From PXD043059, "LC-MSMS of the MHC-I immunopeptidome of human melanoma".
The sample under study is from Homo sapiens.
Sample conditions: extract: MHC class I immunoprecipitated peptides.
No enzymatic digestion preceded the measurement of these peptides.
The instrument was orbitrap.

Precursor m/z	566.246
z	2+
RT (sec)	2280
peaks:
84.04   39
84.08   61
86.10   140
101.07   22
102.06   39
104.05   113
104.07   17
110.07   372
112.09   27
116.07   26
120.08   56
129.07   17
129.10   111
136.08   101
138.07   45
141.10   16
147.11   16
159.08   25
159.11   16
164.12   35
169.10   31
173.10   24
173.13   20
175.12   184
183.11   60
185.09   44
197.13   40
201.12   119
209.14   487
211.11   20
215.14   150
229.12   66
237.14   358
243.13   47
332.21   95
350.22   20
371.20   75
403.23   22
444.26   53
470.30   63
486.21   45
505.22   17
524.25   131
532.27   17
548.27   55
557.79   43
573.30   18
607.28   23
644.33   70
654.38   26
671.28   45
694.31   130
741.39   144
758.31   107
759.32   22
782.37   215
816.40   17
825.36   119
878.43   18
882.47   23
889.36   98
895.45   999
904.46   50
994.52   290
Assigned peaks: 175.12: y1 | 524.25: y4 | 671.28: y5 | 758.31: y6 | 889.36: y7 | 243.13: b2 | 607.28: y5-CH4SO | 694.31: y6-CH4SO | 825.36: y7-CH4SO | 102.06: a1 | 215.14: a2 | 84.04: Imm-E-H2O | 86.10: Imm-L/I | 104.05: Imm-M | 112.09: Imm-R-NH3 | 136.08: Imm-Y
Putative peptide: EIMSM[Oxidation]GYER, 99%
PTMs: oxidation on M5 | Intensity explained: 25% | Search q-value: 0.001